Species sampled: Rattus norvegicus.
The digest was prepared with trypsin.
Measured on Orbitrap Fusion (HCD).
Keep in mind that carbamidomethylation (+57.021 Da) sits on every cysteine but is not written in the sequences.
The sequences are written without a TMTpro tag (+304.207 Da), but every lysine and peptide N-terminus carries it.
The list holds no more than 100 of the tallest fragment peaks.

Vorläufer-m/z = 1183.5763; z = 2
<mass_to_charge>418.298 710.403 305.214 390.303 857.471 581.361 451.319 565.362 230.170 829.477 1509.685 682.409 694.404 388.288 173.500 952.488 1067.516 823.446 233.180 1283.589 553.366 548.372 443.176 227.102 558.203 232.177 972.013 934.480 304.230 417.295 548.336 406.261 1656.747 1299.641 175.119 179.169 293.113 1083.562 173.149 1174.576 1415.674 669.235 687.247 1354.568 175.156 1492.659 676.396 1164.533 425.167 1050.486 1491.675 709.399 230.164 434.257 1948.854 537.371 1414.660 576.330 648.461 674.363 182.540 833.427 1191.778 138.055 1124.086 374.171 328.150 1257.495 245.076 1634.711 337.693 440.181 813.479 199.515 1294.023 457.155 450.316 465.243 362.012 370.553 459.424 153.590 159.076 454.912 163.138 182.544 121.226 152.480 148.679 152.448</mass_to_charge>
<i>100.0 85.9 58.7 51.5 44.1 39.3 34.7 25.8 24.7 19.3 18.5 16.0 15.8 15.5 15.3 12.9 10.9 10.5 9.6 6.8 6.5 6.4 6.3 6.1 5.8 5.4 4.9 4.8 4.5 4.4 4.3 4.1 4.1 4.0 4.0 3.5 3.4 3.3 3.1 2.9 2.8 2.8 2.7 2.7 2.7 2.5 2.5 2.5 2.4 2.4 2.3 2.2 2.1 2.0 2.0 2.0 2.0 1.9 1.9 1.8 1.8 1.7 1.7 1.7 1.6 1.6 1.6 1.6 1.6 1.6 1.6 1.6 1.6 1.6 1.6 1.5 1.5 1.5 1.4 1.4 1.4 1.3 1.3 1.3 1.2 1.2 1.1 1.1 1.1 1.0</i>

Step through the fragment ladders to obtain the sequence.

The precursor at m/z 1183.5763 with charge 2+ has a neutral mass of 2365.138 Da.

From the C-terminus, the y series, with water plus one proton (19.018) as its origin:
y1 451.319: +432.301 = K(+304.21)
y2 565.362: +114.043 = N
y3 694.404: +129.042 = E
y4 823.446: +129.042 = E
y5 952.488: +129.042 = E
y6 1067.516: +115.028 = D
y8 1283.589: +216.073 = a gap consistent with D + T, or E + S
y10 1509.685: +226.096 = a gap consistent with E + P
y11 1656.747: +147.062 = F
y13 1948.854: +292.107 = a gap consistent with E + Y
Spacing between the final y ion and MH+: 417.29 = L/I with the terminal +304.21

b-ion ladder, read starting at the N-terminus, from a single proton (1.007):
b1 418.298: +417.291 = L/I with the terminal +304.21
b2 581.361: +163.063 = Y
b3 710.403: +129.042 = E
b4 857.471: +147.068 = F
b6 1083.562: +226.091 = a gap consistent with E + P
b8 1299.641: +216.079 = a gap consistent with D + T, or E + S
b9 1414.660: +115.019 = D

So far the sequence reads LYEF[gap 226.091][gap 216.079]DEEENK, with masses in place of the unread parts. Each L may be isoleucine.

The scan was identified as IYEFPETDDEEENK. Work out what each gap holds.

PE accounts for the 226.091 gap (calc. 226.095).
TD accounts for the 216.079 gap (calc. 216.075).
Total: 2365.146 Da calculated, 2365.138 Da from the precursor.

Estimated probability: 0.99
Marked peaks: 227.102 -> internal PE; 245.076 -> internal DE; 293.113 -> internal YE; 305.214 -> intact tag; 328.150 -> internal PET; 374.171 -> internal EFP; 390.303 -> a(1); 418.298 -> b(1); 440.181 -> internal YEF; 443.176 -> internal PETD; 451.319 -> y(1); 548.336 -> y(2)-NH3; 553.366 -> a(2); 558.203 -> internal PETDD; 565.362 -> y(2); 581.361 -> b(2); 676.396 -> y(3)-H2O; 682.409 -> a(3); 687.247 -> internal PETDDE; 694.404 -> y(3); 710.403 -> b(3); 823.446 -> y(4); 829.477 -> a(4); 857.471 -> b(4); 934.480 -> y(5)-H2O; 952.488 -> y(5); 1050.486 -> y(6)-NH3; 1067.516 -> y(6); 1083.562 -> b(6); 1164.533 -> y(7)-H2O; 1174.576 -> parent-H2O++; 1283.589 -> y(8); 1299.641 -> b(8); 1414.660 -> b(9); 1415.674 -> b(9) isotope; 1491.675 -> y(10)-H2O; 1492.659 -> y(10)-NH3; 1509.685 -> y(10); 1656.747 -> y(11); 1948.854 -> y(13)